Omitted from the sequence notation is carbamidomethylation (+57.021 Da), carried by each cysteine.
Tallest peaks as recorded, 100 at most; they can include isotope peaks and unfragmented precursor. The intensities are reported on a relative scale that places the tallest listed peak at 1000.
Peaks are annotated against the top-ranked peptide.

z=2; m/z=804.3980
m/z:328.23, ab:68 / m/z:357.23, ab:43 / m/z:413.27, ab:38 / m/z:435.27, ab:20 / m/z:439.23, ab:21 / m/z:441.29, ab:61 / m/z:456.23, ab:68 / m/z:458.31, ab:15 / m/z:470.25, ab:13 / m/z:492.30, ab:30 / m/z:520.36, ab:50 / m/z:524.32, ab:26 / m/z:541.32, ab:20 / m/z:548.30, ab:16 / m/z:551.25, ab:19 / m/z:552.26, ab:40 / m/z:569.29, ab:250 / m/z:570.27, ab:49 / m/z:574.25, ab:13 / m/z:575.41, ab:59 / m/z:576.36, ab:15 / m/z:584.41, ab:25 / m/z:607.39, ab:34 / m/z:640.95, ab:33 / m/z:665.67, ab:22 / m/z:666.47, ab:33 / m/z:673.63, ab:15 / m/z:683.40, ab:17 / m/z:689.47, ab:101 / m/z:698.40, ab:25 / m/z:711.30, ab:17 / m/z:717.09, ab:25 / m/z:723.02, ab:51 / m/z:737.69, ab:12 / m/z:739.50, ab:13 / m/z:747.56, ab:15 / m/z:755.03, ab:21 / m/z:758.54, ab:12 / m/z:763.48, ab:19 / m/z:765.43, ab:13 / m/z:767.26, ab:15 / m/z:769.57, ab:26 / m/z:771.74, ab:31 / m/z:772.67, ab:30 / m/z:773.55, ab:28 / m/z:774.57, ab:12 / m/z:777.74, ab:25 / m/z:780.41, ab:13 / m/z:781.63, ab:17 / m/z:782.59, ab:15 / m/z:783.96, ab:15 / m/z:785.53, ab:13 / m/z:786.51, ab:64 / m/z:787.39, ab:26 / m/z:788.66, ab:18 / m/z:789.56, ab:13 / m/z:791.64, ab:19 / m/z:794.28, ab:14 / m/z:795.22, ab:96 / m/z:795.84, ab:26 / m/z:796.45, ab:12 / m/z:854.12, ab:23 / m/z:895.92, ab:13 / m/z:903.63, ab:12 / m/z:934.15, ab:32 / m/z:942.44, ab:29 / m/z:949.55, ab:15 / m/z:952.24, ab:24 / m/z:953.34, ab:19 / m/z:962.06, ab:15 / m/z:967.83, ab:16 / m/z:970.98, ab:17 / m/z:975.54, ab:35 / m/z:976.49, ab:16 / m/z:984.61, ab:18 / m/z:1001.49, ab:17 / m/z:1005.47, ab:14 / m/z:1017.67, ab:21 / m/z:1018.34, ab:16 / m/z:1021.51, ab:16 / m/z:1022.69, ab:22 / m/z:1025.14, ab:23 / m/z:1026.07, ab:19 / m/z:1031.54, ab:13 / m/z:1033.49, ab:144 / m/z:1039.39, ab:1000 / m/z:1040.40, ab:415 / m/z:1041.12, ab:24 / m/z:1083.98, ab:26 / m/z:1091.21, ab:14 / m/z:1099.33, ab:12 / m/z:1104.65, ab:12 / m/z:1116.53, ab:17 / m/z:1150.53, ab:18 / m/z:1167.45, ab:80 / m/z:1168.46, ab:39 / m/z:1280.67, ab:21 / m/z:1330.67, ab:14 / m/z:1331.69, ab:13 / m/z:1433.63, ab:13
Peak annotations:
mz,ion
492.30,y4
607.39,y5 +D
942.44,y8 +M[Oxidation]GM
1039.39,y9 +P
520.36,y9++
1167.45,y10 +Q
584.41,y10++
1280.67,y11 +L
640.95,y11++
698.40,y12++ +D
755.03,y13++ +L
328.23,b3 +VLD
441.29,b4 +L
569.29,b5 +Q
666.47,b6 +P
689.47,y12-H2O++
552.26,b5-NH3
413.27,a4
570.27,b5 13C
1040.40,y9 13C
1168.46,y10 13C
Possible sequences:
- VLDLQPM[Oxidation]GMDGFLR 0.75
- VLDLQPMGM[Oxidation]DGFLR 0.25
These differ only in where the modification sits.

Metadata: The sample was prepared from Magallana gigas. Conditions of this sample: material: gill mitochondria; extract: phosphoprotein-enriched mitochondrial proteins. Digestion: trypsin. MS2 resolution: low (0.5 m/z tolerance).